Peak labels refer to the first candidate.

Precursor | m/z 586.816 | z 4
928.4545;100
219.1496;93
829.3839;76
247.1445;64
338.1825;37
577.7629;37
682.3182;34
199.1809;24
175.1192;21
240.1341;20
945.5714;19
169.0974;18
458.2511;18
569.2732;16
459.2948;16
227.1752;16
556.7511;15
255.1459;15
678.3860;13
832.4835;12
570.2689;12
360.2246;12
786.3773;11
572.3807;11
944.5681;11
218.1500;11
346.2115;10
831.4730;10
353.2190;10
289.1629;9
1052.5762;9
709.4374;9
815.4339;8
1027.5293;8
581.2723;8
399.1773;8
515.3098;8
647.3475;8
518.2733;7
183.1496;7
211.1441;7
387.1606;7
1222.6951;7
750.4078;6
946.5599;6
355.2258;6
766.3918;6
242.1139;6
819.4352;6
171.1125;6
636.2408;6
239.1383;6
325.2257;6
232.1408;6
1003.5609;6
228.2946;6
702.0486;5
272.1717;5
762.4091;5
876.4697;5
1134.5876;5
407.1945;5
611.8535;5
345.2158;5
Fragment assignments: 218.1500: y2 +AK | 360.2246: y4 +AA | 459.2948: y5 +V | 572.3807: y6 +I | 709.4374: y7 +H | 355.2258: y7++ | 1052.5762: y10 +SQQ | 1222.6951: y12 +GI | 611.8535: y12++ | 819.4352: y15++ +DHY | 1003.5609: y19++ | 242.1139: b3 +SGP
ID: SGPPAALLDHYGISQQHIVAAAK
Confidence: 90%
Modifications: none | Formula: C105H166N30O31 | Calculated monoisotopic mass: 2343.2335 Da | Intensity explained: 10% | Protein's organism: Bombyx mori | Order not shown by the fragments: S1-P3, A5-L8, D9-Y11, G12-I13, S14-Q16, A22-K23
Probably mixed in: FVVFTQDYR/2 at m/z 587.80, with 175.1192: y1 | 247.1445: b2 | 338.1825: y2 | 346.2115: b3 | 581.2723: y4 | 682.3182: y5 | 829.3839: y6 | 928.4545: y7 | 1027.5293: y8

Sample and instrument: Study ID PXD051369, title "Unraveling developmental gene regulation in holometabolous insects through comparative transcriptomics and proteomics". The material is from Bombyx mori. Sample details: material: whole animal; time: egg, freshly laid (white); stage: egg. The protease used was trypsin. Spectra were acquired by HCD fragmentation; the instrument was Orbitrap Exploris 480.